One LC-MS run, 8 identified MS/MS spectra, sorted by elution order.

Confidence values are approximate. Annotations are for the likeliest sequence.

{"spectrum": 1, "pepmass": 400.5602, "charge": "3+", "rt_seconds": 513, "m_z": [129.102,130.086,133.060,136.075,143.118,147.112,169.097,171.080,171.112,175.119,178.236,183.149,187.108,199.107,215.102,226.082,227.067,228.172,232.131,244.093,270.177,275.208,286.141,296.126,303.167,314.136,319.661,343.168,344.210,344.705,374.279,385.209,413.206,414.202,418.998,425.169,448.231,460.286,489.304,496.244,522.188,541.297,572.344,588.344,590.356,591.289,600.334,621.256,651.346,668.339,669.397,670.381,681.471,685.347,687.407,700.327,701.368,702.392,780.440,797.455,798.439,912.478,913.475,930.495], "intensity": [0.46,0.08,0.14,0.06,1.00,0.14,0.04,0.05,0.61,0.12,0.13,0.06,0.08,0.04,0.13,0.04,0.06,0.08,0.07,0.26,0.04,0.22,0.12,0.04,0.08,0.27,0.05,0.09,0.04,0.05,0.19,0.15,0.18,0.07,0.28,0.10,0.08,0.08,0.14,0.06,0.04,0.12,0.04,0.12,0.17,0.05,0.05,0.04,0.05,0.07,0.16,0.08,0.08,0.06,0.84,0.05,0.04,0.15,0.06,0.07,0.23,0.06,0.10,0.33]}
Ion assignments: y1 147.11, y2 275.21, y3 374.28, y4 489.30, y5 590.36, y6 687.41, y6(2+) 344.21, y8 930.50, b2 171.11, b3 270.18, b4 385.21, y1-H2O 129.10, y1-NH3 130.09, y5-H2O 572.34, y6-H2O 669.40, y6-NH3 670.38, y7-H2O 797.46, y7-NH3 798.44, y8-H2O 912.48, y8-NH3 913.48, b5-NH3 496.24, a2 143.12, p(2+) 600.33, int VD-CO 187.11, int PT 199.11, int VD 215.10, int VK 228.17, int DQ 244.09, int AVD 286.14, int PTD-H2O 296.13, int PTD 314.14, int PTDV 413.21, int AVDQ 414.20, int PTDVK 541.30
Proposed peptides:
#1 VAVDQPTDVKK | 99%

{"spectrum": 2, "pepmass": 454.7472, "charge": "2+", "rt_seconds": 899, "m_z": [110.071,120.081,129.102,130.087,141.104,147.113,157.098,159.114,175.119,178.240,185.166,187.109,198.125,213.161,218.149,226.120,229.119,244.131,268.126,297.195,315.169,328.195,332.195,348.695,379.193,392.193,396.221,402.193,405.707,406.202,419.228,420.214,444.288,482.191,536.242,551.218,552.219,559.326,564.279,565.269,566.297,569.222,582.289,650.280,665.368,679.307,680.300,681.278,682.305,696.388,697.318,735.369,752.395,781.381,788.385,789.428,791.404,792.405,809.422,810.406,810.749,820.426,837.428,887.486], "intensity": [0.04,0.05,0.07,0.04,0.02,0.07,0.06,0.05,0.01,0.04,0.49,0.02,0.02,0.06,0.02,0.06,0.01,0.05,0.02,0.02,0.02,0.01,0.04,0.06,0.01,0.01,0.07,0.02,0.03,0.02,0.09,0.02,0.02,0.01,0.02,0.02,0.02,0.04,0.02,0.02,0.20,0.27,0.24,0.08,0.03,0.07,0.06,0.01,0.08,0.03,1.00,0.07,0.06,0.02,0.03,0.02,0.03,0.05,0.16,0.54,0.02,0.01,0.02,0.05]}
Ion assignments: y1 147.11, y2 218.15, y3 332.20, y4 419.23, y5 566.30, y6 665.37, y7 752.40, y8 809.42, b2 157.10, b3 244.13, y1-NH3 130.09, y3-NH3 315.17, y4-NH3 402.19, y7-NH3 735.37, y8-H2O 791.40, y8-NH3 792.41, b3-H2O 226.12, a2 129.10, immonium F 120.08
Proposed peptides:
#1 VGSVFSNAK | 99%

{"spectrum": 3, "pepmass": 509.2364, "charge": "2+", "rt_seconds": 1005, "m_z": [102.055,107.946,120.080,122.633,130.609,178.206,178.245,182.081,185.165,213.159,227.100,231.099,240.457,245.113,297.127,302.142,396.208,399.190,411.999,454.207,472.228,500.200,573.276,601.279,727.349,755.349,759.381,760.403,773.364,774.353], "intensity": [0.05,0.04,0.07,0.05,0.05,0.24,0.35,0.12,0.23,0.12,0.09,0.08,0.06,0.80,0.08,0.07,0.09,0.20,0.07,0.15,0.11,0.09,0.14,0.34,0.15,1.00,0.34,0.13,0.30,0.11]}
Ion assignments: y2 245.11, y4 399.19, y7 759.38, b7 773.36, y2-H2O 227.10, b4-H2O 454.21, b5-H2O 601.28, b7-H2O 755.35, a1 102.06, a2 231.10, immonium F 120.08
Proposed peptides:
#1 EEGRFPGPE | 90%

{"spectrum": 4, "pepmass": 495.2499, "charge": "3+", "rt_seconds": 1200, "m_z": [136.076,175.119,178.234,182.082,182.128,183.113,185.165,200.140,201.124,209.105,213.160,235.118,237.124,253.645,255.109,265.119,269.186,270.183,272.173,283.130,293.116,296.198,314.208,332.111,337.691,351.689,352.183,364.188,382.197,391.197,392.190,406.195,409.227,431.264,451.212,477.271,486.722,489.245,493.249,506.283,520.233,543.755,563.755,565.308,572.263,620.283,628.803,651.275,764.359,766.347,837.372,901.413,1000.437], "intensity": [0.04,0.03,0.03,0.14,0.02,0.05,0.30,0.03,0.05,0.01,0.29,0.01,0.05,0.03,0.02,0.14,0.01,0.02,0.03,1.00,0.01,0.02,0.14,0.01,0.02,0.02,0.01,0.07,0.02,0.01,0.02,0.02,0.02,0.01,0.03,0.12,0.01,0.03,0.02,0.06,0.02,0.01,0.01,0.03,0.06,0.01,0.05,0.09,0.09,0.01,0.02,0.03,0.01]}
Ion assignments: y1 175.12, y3 391.20, y4 520.23, y5 651.28, y6 764.36, y7 901.41, y7(2+) 451.21, y9(2+) 543.76, y10(2+) 572.26, y11(2+) 628.80, y10-NH3(2+) 563.76, y11-NH3(2+) 620.28, b6-H2O 565.31, b7-H2O(2+) 351.69, b7-NH3(2+) 352.18, a2 200.14, p-H2O(3+) 489.25
Proposed peptides:
#1 QVLGNAHLMESER | 99%

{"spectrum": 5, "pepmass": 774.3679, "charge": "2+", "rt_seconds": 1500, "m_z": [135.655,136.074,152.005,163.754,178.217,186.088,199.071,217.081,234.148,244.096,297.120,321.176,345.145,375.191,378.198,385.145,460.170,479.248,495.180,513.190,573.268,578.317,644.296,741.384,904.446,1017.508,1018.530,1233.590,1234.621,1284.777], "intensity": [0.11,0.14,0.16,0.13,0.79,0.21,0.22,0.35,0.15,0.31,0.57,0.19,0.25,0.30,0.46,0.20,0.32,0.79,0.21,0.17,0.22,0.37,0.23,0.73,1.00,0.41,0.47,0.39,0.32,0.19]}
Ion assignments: y2 234.15, y3 321.18, y4 378.20, y5 479.25, y6 578.32, y7 741.38, y8 904.45, y9 1017.51, y11 1233.59, b6 644.30, b3-H2O 297.12, b5-H2O 513.19, int GQ 186.09, int SE-H2O 199.07, int SE 217.08, immonium Y 136.07
Proposed peptides:
#1 EGQSEIYYVTGSSK | 99%

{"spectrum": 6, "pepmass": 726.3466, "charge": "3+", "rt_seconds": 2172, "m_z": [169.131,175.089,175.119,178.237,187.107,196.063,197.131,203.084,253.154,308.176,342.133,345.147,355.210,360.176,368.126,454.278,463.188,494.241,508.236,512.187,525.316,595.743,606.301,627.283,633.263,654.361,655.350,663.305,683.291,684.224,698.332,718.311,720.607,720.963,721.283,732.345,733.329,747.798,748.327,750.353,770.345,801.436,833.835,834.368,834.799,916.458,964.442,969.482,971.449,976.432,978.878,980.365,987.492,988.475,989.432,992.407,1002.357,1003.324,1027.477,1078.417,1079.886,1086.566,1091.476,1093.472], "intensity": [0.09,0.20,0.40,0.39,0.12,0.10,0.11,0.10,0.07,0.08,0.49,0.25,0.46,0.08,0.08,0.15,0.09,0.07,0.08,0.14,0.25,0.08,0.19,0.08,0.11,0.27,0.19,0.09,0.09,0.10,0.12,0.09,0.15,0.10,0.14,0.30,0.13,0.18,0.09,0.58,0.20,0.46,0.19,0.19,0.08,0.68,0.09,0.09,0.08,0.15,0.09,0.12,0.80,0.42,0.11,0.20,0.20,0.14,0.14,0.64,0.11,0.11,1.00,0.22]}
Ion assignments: y3 355.21, y4 454.28, y5 525.32, y6 654.36, y7 801.44, y8 916.46, y9 987.49, y10 1086.57, b2 197.13, b5 606.30, b7 750.35, b10 1091.48, y9-H2O 969.48, b7-H2O 732.35, b10-CH4SO 1027.48, b18-H2O(2+) 971.45, a2 169.13, int PED 342.13, int YM(ox)G 368.13
Proposed peptides:
#1 VPVYM(ox)GSPEDVADFEAVHAK | 99%

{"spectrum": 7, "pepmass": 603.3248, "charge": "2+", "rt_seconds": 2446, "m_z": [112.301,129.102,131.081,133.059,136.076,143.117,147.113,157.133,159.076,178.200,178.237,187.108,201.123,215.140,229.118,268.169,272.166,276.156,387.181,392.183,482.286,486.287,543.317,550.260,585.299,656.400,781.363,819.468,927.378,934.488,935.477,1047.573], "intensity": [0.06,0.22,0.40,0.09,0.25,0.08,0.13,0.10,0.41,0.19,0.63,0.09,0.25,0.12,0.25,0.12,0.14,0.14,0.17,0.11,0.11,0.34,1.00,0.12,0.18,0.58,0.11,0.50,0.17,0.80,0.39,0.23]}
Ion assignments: y1 147.11, y2 276.16, y4 486.29, y5 543.32, y6 656.40, y7 819.47, y8 934.49, y9 1047.57, b2 159.08, b4 387.18, b5 550.26, y1-H2O 129.10, a2 131.08, int LD-CO 201.12, int LD 229.12, int LDY 392.18, immonium Y 136.08
Proposed peptides:
#1 SALDYIGPLEK | 99%

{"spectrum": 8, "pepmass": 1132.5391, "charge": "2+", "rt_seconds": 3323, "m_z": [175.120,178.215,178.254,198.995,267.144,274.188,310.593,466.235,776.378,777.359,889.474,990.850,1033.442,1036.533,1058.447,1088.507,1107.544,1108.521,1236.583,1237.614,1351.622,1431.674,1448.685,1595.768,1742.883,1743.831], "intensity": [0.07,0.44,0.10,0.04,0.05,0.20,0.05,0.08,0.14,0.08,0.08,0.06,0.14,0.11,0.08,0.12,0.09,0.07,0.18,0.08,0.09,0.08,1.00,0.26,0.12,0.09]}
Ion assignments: y1 175.12, y2 274.19, y6 776.38, y8 1036.53, y9 1107.54, y10 1236.58, y11 1351.62, y12 1448.69, y13 1595.77, y12-NH3 1431.67
Proposed peptides:
#1 SIYGTFFPDEAFLYSHDVR | 99%

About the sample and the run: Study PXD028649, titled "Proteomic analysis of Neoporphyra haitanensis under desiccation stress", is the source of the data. The material is from Pyropia haitanensis. Sample details: material: thalli; treatment: desiccation to 5% relative water content. Digestion of the proteins employed trypsin. Fragmentation by HCD; spectra measured on Orbitrap Fusion Lumos.